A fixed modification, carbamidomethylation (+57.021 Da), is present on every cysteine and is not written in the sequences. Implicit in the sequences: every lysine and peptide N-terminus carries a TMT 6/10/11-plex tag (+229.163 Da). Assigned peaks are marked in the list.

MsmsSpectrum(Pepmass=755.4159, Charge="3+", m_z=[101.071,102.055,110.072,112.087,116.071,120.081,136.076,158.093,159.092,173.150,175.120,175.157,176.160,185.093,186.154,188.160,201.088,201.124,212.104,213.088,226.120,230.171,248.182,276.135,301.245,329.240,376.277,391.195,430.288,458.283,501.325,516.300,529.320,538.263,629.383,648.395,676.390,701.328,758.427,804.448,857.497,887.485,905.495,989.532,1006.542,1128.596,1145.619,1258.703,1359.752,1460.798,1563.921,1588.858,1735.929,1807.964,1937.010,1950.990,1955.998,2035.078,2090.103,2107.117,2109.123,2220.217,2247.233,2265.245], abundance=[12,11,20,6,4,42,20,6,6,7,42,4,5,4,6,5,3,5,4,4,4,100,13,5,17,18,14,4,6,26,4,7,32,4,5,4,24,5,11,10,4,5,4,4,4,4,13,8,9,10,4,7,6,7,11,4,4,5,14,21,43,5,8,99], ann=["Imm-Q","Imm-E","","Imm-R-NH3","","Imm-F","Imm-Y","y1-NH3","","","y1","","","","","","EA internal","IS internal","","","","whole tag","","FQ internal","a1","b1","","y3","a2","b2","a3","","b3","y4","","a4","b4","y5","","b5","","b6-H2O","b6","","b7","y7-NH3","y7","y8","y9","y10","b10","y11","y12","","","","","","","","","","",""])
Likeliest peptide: VEAFQTTISKYFSER - firm, 99%
Mods: only the fixed ones
Formula: C98[13C]8H164N22[15N]2O30
Matched intensity: 58%
Bond coverage: 12 of 14
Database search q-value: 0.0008
Protein match: Proteasome activator complex subunit 2 (PSME2, Q9UL46)
Position in protein: 157-171
Measured neutral mass: 2263.226 Da
Order not shown by the fragments: S9-K10, S13-E14

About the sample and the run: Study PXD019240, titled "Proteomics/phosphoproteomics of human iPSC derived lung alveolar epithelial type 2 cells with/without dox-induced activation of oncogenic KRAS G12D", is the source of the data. The biological source of the sample is Homo sapiens. Experimental condition: strain: iPSC line with NKX2-1 GFP and SFTPC tdTomato reporters; material: iPSC-derived alveolar epithelial type 2 cells; genotype: doxycycline-inducible KRAS G12D in AAVS1; extract: whole proteome; tmt mix: doxycycline vs vehicle. The enzyme used for digestion was trypsin. Data were collected on Q Exactive HF-X. These are deconvoluted peaks, so an ion of higher charge, the precursor included, can appear at its 1+ m/z.